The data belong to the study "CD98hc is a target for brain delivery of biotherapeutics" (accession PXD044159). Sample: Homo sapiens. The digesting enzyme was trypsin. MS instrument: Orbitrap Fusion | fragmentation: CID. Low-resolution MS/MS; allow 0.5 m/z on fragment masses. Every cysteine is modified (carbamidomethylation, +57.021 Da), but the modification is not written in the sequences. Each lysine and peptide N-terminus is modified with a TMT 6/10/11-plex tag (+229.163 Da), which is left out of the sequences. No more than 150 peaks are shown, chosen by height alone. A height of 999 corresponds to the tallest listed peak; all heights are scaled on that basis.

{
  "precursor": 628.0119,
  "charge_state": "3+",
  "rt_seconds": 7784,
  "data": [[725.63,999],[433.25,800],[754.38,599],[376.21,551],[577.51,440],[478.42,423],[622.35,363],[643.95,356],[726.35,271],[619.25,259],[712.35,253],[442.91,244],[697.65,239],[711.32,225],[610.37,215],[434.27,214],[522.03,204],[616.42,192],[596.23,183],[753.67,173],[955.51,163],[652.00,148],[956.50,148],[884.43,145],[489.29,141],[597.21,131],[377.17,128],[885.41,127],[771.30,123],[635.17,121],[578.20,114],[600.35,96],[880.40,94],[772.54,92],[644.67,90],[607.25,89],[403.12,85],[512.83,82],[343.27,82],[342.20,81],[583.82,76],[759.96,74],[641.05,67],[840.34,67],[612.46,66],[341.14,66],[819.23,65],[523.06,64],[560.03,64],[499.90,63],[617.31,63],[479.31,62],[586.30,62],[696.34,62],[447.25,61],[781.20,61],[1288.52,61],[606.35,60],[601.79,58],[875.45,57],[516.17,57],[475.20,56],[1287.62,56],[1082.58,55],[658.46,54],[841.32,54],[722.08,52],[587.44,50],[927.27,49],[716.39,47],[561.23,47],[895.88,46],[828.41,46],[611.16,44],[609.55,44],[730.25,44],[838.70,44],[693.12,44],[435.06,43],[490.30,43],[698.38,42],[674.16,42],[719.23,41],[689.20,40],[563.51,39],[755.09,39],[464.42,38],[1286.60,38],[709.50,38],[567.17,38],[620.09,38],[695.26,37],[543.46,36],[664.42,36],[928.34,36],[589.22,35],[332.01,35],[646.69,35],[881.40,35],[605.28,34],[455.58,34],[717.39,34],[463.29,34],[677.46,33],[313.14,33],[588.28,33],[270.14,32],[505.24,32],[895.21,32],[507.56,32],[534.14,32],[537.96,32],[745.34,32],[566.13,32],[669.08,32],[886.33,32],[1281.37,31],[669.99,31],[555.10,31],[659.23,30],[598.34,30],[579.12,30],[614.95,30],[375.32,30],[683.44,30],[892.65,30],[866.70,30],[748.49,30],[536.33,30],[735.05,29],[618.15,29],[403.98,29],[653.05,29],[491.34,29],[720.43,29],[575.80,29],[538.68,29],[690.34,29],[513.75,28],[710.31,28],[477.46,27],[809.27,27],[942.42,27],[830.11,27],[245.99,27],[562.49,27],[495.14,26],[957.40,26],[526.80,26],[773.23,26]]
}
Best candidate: EVEALLASEDYGK, 99%
Molecular formula: C78[13C]8H138N16[15N]2O28; From protein: Spectrin alpha chain, non-erythrocytic 1 (SPTAN1, Q13813); Organism: Homo sapiens; Observed mass: 1881.014 Da; Specificity: one end was not made by the enzyme
Fragment matches: 376.21 -> y1 | 377.17 -> y1 isotope | 433.25 -> y2 | 434.27 -> y2 isotope | 442.91 -> b6^2+ | 478.42 -> b7^2+ | 512.83 -> b8-H2O^2+ | 522.03 -> b8^2+ | 577.51 -> b9-H2O^2+ | 596.23 -> y3 | 622.35 -> p-H2O^3+ | 643.95 -> b10^2+ | 711.32 -> y4 | 725.63 -> b11^2+ | 771.30 -> b5 | 840.34 -> y5 | 884.43 -> b6 | 955.51 -> b7 | 1286.60 -> b10